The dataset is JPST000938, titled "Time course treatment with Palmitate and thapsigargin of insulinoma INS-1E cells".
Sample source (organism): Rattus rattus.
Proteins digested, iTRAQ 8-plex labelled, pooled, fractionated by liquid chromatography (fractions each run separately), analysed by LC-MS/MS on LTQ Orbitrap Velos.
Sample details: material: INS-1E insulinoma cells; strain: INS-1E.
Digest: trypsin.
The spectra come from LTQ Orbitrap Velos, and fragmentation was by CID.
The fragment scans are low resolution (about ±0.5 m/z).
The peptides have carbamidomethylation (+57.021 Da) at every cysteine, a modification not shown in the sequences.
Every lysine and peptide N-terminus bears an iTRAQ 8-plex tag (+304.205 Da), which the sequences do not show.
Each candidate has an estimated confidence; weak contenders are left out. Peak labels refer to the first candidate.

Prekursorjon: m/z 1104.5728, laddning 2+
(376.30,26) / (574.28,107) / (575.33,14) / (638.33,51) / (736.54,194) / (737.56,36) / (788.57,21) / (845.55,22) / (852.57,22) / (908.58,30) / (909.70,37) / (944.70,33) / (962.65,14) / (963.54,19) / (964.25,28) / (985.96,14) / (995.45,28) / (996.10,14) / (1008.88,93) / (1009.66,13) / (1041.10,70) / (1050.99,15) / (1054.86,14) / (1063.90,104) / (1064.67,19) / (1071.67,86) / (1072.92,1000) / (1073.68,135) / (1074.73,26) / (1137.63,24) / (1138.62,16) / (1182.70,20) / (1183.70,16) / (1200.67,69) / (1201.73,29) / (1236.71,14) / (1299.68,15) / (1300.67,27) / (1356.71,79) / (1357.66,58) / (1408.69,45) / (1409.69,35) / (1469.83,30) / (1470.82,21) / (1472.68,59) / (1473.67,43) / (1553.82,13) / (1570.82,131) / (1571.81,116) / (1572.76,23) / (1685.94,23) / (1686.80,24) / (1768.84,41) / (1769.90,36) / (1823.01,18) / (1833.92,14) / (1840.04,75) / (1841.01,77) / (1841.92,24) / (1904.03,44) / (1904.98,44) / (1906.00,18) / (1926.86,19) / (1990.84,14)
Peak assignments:
736.54 → y3
908.58 → y5
1071.67 → y6
1200.67 → y7
1356.71 → y9
1469.83 → y10
1570.82 → y11
1685.94 → y12
376.30 → b1
638.33 → b3
852.57 → b5
1137.63 → b8
1300.67 → b9
1357.66 → b10
1472.68 → b11
1904.98 → b12
737.56 → y3 M+1
1138.62 → b8 M+1
1201.73 → y7 M+1
1470.82 → y10 M+1
1473.67 → b11 M+1
1571.81 → y11 M+1
1686.80 → y12 M+1
1906.00 → b12 M+1
Candidates:
  AM(ox)DTLGVEYGDKER	99%
Precursor error: -2.0 ppm; Explained intensity: 34%; Bond coverage: 11 of 13; From protein: Guanine nucleotide-binding protein G(o) subunit alpha (Gnao1, P59215); Position in protein: 87-100; Neutral mass: 2207.131 Da; Residues whose order the peaks leave open: G6-V7, E13-R14